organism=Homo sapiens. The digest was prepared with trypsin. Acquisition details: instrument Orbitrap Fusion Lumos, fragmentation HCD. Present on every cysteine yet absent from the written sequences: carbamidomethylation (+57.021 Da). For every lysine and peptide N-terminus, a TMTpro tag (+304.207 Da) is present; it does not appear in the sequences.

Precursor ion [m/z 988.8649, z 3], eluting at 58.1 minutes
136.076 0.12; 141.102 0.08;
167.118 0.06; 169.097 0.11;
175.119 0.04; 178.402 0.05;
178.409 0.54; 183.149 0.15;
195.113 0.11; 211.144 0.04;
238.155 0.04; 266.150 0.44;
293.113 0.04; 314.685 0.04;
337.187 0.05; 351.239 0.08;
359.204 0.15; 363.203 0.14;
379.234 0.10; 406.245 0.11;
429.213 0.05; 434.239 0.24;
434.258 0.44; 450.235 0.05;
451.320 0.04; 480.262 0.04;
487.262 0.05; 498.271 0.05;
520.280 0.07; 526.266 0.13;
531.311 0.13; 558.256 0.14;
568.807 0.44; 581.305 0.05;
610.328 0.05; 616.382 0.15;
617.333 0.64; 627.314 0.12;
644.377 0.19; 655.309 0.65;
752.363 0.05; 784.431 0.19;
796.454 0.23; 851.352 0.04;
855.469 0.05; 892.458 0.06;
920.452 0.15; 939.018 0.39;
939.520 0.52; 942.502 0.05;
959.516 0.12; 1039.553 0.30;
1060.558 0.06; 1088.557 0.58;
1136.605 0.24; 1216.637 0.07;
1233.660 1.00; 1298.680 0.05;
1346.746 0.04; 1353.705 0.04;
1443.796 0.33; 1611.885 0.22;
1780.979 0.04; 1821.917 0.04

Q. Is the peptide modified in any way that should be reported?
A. No reportable modification.

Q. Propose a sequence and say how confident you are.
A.
* EPPPAYEPPAPAPLPPPSAPSLQPSR (high)

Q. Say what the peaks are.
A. y1+ +R 175.119; y3+ +PS 359.204; y4+ +Q 487.262; y7+ +PSL 784.431; y8+ +A 855.469; y9+ +S 942.502; y10+ +P 1039.553; y10++ 520.280; y11+ +P 1136.605; y11++ 568.807; y12+ +P 1233.660; y12++ 617.333; y13+ +L 1346.746; y14+ +P 1443.796; y16+ +PA 1611.885; y19++ +PPA 939.018; b1+ +E 434.258; b2+ +P 531.311; b5+ +PPA 796.454; b6+ +Y 959.516; b7+ +E 1088.557; b10+ +PPA 1353.705; y12-NH3+ 1216.637; a7+ 1060.558; internal PA-CO 141.102; internal PP-CO 167.118; internal PA 169.097; internal PL-CO 183.149; internal PP 195.113; internal PL 211.144; internal PPA 266.150; internal YE 293.113; internal PAPA 337.187; internal PPPA 363.203; internal PAPL 379.234; internal PPAY 429.213; internal PPAPA 434.239; internal PPPSA 450.235; internal PPPAY 526.266; internal PPAYE 558.256; internal PPPAYE 655.309; imm(Y) 136.076; y19++ iso1 939.520

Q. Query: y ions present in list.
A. y1, y3, y4, y7, y8, y9, y10, y11, y12, y13, y14, y16 and y19.

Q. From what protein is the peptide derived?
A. Secretory carrier-associated membrane protein 3 (SCAMP3, O14828), residues 48 to 73.

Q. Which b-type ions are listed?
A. b1, b2, b5, b6, b7 and b10.

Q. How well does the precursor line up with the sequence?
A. The computed m/z is 988.8645; the error is therefore +0.4 ppm.